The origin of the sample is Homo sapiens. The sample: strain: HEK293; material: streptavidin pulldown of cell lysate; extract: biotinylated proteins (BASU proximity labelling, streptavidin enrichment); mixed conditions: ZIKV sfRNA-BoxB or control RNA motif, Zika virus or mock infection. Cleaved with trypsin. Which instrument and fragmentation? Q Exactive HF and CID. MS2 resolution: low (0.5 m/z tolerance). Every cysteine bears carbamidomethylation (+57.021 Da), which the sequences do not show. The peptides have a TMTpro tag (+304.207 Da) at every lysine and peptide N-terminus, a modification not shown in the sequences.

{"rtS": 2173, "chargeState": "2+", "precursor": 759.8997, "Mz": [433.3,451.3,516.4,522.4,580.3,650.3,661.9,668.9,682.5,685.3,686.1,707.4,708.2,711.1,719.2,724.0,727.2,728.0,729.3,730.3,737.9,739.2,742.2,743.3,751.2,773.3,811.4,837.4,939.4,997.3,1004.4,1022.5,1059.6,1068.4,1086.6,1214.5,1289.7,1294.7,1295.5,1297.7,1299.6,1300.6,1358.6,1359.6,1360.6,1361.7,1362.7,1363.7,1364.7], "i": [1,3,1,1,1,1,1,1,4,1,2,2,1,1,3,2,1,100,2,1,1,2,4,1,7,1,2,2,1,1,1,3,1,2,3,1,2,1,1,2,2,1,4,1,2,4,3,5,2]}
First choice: QM(ox)QECAK
Posterior probability: 90%
Error: +1.4 ppm
Share of listed intensity explained: 6%
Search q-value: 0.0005
Protein: Exosome RNA helicase MTR4 (MTREX, P42285)
Residues: 934-940
Organism: Homo sapiens
Neutral mass: 1517.785 Da
What each peak is: y1 451.3 | y3 682.5 | b4 837.4 | y6 1086.6